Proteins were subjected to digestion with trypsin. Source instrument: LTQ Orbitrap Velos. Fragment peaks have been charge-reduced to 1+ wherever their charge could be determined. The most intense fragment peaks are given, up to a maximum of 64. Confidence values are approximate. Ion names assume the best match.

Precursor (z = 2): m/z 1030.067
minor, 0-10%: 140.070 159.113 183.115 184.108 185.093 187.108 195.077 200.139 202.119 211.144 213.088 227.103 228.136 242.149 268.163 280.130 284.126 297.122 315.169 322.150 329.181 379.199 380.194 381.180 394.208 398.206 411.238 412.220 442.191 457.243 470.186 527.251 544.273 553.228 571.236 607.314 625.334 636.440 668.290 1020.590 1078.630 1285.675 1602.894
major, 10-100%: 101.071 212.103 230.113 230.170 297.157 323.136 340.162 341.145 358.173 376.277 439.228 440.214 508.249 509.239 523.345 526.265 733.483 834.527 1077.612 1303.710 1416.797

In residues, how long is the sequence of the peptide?
17 amino acid residues.

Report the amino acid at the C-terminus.
Lysine, written K.

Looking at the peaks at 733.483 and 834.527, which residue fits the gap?
The spacing of 101.044 matches threonine (T), whose residue mass is 101.048.

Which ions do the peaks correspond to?
y1 +K(+229.16) 376.277; y2 +F 523.345; y4 +PL 733.483; y5 +T 834.527; y7 +GE 1020.590; y8 +G 1077.612; y10 +PE 1303.710; y11 +L 1416.797; y13 +SV 1602.894; b2 +QT 230.113; b3 +Q 358.173; b4 +V 457.243; b5 +S 544.273; b2-H2O 212.103; b2-NH3 213.088; b3-H2O 340.162; b3-NH3 341.145; b4-H2O 439.228; b4-NH3 440.214; b5-H2O 526.265; b5-NH3 527.251; b6-H2O 625.334; a1 101.071; a2 202.119; int VS-CO 159.113; int VS 187.108; int QV-CO 200.139; int LP 211.144; int PE 227.103; int QV 228.136; int PEG 284.126; int QVS-H2O 297.157; int QVS 315.169; int TQV 329.181; int PEGGE 470.186; int PEGGET 571.236; whole tag 230.170

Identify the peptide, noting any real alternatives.
QTQVSVLPEGGETPLFK(+229.16) - almost certain

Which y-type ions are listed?
y1, y2, y4, y5, y7, y8, y10, y11 and y13.

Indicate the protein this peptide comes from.
Gelsolin (Gsn, P13020), residues 372 to 388; the same sequence is also encoded elsewhere (other genes: 1).

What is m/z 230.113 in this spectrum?
Peak m/z 230.113 -> b2: the first 2 residues (QT), charge 1+.